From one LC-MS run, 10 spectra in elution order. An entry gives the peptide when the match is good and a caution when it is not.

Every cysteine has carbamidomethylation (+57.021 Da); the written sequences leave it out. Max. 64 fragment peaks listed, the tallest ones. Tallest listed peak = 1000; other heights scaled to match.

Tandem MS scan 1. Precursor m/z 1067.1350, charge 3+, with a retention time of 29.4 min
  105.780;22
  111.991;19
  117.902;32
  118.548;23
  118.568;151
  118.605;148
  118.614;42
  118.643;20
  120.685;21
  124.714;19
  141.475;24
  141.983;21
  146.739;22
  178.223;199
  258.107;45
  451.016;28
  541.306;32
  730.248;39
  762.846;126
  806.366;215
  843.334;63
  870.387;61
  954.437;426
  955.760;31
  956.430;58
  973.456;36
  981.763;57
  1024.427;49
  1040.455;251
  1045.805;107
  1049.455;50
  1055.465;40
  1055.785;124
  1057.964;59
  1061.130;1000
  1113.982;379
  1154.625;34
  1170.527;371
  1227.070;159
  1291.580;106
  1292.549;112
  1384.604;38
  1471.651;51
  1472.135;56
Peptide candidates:
- QESSGEEIIM[+15.9949]GDPAQSPESKDSTEM[+15.9949]SLER	high
PTMs: oxidation on M10 and oxidation on M25
Calculated mass: 3198.3816 Da
Annotated peaks:
258.11 → b2
730.25 → b7-NH3
762.85 → y13++
806.37 → y14++
843.33 → b8-NH3
870.39 → y15++
954.44 → y17++
956.43 → b9-NH3
973.46 → b9
1040.46 → y19++
1045.81 → precursor-CH4SO+++
1061.13 → precursor-H2O+++
1113.98 → y20++
1170.53 → y21++
1227.07 → y22++
1291.58 → y23++
1292.55 → b12
1384.60 → y25++
1471.65 → y27++
1472.14 → y27++ iso1

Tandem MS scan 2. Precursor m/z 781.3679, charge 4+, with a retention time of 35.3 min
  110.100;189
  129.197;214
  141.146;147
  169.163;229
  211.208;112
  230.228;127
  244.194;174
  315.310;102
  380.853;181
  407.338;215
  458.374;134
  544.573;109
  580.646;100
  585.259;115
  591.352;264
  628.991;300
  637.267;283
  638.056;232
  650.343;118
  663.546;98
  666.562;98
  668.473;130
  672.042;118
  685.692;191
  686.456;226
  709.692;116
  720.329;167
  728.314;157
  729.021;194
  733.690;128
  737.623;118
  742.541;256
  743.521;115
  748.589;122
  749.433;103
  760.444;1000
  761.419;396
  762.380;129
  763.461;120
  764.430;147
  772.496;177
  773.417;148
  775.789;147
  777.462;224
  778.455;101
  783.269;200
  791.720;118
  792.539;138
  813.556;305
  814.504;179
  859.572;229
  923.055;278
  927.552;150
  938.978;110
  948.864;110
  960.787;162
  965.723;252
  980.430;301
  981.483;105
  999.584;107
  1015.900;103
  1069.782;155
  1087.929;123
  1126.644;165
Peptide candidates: no reliable match

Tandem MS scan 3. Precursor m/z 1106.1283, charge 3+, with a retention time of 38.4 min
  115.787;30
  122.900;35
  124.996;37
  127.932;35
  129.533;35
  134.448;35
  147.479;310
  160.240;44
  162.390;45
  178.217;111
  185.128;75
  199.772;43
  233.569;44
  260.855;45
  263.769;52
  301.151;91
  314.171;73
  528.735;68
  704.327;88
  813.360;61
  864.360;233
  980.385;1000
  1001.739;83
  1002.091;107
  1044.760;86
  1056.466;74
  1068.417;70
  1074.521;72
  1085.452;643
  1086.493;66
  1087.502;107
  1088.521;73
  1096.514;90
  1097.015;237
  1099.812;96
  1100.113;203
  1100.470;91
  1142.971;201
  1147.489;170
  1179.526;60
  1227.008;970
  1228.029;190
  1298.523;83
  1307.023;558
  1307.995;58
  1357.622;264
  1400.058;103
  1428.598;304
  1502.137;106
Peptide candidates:
- LAEFGGECPADPLPCEELCDGDASCPQGHK	high
PTMs: only the fixed ones
Calculated mass: 3315.3577 Da
Annotated peaks:
185.13 → b2
314.17 → b3
528.74 → y10++
704.33 → b7
813.36 → y7
864.36 → b8
980.39 → y17++
1001.74 → y27+++
1044.76 → y28+++
1056.47 → y10
1085.45 → y19++
1100.11 → precursor-H2O+++
1100.47 → precursor-NH3+++
1142.97 → y20++
1147.49 → b11
1227.01 → y22++
1298.52 → y23-NH3++
1307.02 → y23++
1357.62 → b13
1400.06 → y25++
1428.60 → y26++
1502.14 → y27++

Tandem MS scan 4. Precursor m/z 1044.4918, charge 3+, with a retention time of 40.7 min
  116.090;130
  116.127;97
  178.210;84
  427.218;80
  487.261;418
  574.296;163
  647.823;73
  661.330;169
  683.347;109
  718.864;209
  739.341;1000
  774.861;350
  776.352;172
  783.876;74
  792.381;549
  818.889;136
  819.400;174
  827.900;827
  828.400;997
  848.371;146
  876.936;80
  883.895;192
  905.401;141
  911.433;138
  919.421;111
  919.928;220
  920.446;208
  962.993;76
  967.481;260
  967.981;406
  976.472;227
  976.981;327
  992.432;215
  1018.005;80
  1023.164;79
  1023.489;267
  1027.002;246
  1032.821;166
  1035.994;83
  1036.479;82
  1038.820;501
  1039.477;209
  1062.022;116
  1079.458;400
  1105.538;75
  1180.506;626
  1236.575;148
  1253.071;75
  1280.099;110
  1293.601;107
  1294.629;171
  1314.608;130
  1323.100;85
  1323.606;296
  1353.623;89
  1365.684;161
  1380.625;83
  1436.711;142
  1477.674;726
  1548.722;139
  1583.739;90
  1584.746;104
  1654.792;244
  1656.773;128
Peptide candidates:
- SPLESLSLHGCLAAM[+15.9949]APSITSSEDSSPSQR	very high
PTMs: oxidation on M15
Calculated mass: 3130.4547 Da
Annotated peaks:
427.22 → b4
487.26 → y4
574.30 → y5
647.82 → b12++
661.33 → y6
683.35 → b13++
718.86 → b14++
739.34 → y14++
774.86 → y15++
776.35 → y7
792.38 → b15++
818.89 → b16-H2O++
819.40 → b16-H2O++ iso1
827.90 → b16++
828.40 → b16++ iso1
848.37 → y16++
883.90 → y17++
905.40 → y8
919.42 → y18++
919.93 → b18++
967.48 → b19-H2O++
967.98 → b19-H2O++ iso1
976.47 → b19++
976.98 → b19++ iso1
992.43 → y9
1018.01 → b20-H2O++
1023.16 → precursor-CH4SO+++
1023.49 → precursor-CH4SO+++ iso1
1027.00 → b20++
1038.82 → precursor-NH3+++
1079.46 → y10
1180.51 → y11
1253.07 → y24++
1293.60 → y12
1294.63 → b12
1323.10 → b26++
1365.68 → b13
1380.63 → y13
1436.71 → b14
1477.67 → y14
1548.72 → y15
1583.74 → b15
1584.75 → b15 iso1
1654.79 → b16

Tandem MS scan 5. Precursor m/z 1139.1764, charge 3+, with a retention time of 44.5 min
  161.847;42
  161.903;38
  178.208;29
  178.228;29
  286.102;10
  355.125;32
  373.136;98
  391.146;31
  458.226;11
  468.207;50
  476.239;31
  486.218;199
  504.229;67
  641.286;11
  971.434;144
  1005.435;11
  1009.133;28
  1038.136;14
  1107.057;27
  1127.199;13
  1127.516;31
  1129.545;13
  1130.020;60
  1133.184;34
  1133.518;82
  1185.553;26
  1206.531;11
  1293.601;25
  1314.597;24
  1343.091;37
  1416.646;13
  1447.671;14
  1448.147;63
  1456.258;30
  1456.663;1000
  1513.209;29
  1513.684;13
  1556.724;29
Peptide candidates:
- DSTSIPNDTDWVHLNTLQCNVNSYSSYER	high
PTMs: only the fixed ones
Calculated mass: 3414.5059 Da
Annotated peaks:
286.10 → b3-H2O
373.14 → b4-H2O
391.15 → b4
476.24 → a5
486.22 → b5-H2O
504.23 → b5
641.29 → y5
1005.44 → y8
1038.14 → y26+++
1133.18 → precursor-H2O+++
1133.52 → precursor-NH3+++
1185.55 → y19++
1293.60 → y21++
1314.60 → b12-NH3
1447.67 → y24-H2O++
1448.15 → y24-NH3++
1456.66 → y24++
1513.21 → y25++
1556.72 → b27++

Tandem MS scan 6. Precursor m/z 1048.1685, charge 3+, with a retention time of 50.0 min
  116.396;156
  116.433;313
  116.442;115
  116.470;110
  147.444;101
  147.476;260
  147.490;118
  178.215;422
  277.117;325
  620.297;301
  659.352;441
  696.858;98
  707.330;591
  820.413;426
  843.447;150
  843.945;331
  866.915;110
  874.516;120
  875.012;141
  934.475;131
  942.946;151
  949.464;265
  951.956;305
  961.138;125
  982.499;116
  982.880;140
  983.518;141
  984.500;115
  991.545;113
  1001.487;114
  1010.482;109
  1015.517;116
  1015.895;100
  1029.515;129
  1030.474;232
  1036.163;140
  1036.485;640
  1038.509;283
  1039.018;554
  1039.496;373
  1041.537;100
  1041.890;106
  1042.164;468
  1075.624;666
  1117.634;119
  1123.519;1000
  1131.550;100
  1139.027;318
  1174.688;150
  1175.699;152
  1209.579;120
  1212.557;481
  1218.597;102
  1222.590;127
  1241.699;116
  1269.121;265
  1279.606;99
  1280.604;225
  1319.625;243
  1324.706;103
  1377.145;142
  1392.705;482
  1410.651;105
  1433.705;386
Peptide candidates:
- FEIDTLFNLQHTGSESTVSSEISSAAESR	very high
PTMs: none
Calculated mass: 3141.4738 Da
Annotated peaks:
277.12 → b2
620.30 → y6
707.33 → y7
820.41 → y8
866.92 → b15++
949.46 → y9
951.96 → b17-H2O++
1001.49 → b18-H2O++
1010.48 → b18++
1036.49 → y10
1042.16 → precursor-H2O+++
1123.52 → y11
1139.03 → y22++
1209.58 → b22-H2O++
1212.56 → y23++
1218.60 → b22++
1222.59 → y12
1269.12 → y24++
1319.63 → y25++
1377.15 → y26++
1410.65 → y14
1433.71 → y27++

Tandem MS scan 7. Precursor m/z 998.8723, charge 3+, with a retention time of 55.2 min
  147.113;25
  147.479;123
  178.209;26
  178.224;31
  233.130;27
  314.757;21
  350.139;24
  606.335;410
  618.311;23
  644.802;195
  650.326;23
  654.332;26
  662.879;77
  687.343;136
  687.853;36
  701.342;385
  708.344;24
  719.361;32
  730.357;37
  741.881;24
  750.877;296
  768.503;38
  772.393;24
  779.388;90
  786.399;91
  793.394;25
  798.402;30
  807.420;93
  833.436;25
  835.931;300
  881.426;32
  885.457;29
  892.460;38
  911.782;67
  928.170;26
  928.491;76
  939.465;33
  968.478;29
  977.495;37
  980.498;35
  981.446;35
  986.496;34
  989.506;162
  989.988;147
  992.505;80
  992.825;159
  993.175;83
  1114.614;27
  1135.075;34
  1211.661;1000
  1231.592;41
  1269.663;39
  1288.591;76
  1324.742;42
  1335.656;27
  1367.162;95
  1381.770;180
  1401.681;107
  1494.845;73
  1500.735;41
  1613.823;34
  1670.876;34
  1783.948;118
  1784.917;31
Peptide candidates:
- ALGHGAFGEVYEGLVIGLPGDSSPLQVAIK	high
PTMs: none
Calculated mass: 2993.5862 Da
Annotated peaks:
147.11 → y1
350.14 → internal YEG
606.34 → y12++
644.80 → b13++
654.33 → b7
662.88 → y13++
701.34 → b14++
741.88 → b15-H2O++
750.88 → b15++
768.50 → y7
798.40 → b16-H2O++
807.42 → b16++
835.93 → b17++
892.46 → b18++
939.47 → b10
993.18 → precursor-NH3+++
1114.61 → y11
1211.66 → y12
1231.59 → b12
1288.59 → b13
1324.74 → y13
1381.77 → y14
1401.68 → b14
1494.85 → y15
1500.74 → b15
1613.82 → b16
1670.88 → b17
1783.95 → b18

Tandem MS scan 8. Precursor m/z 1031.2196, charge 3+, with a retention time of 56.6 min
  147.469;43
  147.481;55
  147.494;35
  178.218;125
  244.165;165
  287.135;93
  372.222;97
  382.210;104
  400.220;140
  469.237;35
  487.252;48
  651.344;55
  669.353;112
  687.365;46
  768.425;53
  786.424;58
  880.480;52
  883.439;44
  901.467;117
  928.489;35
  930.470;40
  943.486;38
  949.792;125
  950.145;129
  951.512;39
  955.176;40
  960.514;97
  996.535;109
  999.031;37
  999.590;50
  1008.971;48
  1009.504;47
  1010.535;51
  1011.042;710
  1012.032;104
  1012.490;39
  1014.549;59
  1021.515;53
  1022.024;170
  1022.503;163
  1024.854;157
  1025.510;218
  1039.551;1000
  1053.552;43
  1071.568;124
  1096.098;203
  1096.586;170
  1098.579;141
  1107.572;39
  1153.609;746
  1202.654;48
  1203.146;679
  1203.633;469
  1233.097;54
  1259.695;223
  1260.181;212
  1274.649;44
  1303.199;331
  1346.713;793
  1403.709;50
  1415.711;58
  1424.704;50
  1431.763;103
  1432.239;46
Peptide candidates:
- SAAGLSSLVDLGPPLMEKQVFAYSTATIPK	high
PTMs: none
Calculated mass: 3090.6311 Da
Annotated peaks:
244.17 → y2
287.14 → b4
372.22 → a5
382.21 → b5-H2O
400.22 → b5
469.24 → b6-H2O
487.25 → b6
669.35 → b8-H2O
687.37 → b8
768.43 → b9-H2O
786.42 → b9
880.48 → y8
883.44 → b10-H2O
901.47 → b10
951.51 → y9
996.54 → b11-H2O
1011.04 → y18++
1014.55 → b11
1039.55 → y19++
1053.55 → b12-H2O
1071.57 → b12
1096.10 → y20++
1096.59 → y20++ iso1
1098.58 → y10
1153.61 → y21++
1203.15 → y22++
1203.63 → y22++ iso1
1259.70 → y23++
1260.18 → y23++ iso1
1303.20 → y24++
1346.71 → y25++
1431.76 → y27++

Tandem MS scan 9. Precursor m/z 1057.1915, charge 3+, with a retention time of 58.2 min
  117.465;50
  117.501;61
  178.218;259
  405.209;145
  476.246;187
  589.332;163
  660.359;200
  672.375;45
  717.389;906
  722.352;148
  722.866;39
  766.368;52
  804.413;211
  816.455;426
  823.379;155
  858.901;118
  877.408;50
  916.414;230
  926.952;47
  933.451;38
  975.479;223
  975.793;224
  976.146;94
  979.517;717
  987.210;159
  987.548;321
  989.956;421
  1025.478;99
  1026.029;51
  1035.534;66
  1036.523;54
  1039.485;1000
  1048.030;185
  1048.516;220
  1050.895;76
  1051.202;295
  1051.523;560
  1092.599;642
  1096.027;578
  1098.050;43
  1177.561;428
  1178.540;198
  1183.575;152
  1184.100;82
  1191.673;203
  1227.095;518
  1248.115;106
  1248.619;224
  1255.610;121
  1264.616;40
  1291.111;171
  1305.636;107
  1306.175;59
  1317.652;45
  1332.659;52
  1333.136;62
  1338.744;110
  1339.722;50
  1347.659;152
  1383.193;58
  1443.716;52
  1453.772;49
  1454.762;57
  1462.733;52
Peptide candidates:
- WPHGAVGVPDQEGISDADFVLYVGALATER	high
PTMs: none
Calculated mass: 3168.5516 Da
Annotated peaks:
405.21 → y3
476.25 → y4
589.33 → y5
660.36 → y6
717.39 → y7
722.35 → b14++
722.87 → b14++ iso1
804.41 → b8
816.46 → y8
823.38 → b16++
858.90 → b17++
916.41 → b18++
979.52 → y9
989.96 → b19++
1039.49 → b20++
1051.20 → precursor-H2O+++
1051.52 → precursor-NH3+++
1092.60 → y10
1096.03 → b21++
1177.56 → b22++
1183.58 → y22++
1191.67 → y11
1227.10 → b23++
1255.61 → b24++
1291.11 → b25++
1338.74 → y12
1347.66 → b26++
1383.19 → b27++
1443.72 → b14
1453.77 → y13
1454.76 → y13 iso1

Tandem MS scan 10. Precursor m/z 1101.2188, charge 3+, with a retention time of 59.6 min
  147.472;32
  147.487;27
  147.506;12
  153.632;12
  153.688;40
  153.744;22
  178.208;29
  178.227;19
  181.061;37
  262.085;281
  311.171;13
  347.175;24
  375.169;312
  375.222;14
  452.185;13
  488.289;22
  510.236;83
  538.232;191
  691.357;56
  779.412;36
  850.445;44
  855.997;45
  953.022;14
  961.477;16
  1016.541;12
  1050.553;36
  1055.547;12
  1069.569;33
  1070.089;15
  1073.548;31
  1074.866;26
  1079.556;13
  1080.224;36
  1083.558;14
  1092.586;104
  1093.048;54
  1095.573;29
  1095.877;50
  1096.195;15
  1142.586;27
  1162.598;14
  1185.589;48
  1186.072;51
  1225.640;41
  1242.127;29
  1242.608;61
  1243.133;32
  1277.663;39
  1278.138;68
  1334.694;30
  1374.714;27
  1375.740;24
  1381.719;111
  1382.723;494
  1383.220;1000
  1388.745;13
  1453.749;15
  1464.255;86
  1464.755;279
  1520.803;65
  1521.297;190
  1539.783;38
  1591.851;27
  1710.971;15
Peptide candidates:
- NM[+15.9949]LYPLALSYLCHAVSAPYASLASELFQR	high
PTMs: oxidation on M2
Calculated mass: 3300.6311 Da
Annotated peaks:
262.09 → b2
311.17 → b3-CH4SO
347.18 → a3
375.17 → b3
510.24 → a4
538.23 → b4
691.36 → y12++
779.41 → y6
850.45 → y7
1050.55 → y9
1095.57 → precursor-NH3+++
1185.59 → y21++
1186.07 → y21++ iso1
1242.13 → y22++
1242.61 → y22++ iso1
1277.66 → y23++
1381.72 → y12
1382.72 → y25++
1383.22 → y25++ iso1
1464.26 → y26++
1464.76 → y26++ iso1
1520.80 → y27++
1521.30 → y27++ iso1
1539.78 → y14

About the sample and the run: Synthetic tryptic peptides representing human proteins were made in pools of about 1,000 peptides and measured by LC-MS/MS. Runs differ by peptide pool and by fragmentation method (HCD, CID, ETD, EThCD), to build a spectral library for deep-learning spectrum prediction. Precursors were fragmented using HCD; instrument: Orbitrap Fusion ETD. The peptides are synthetic standards.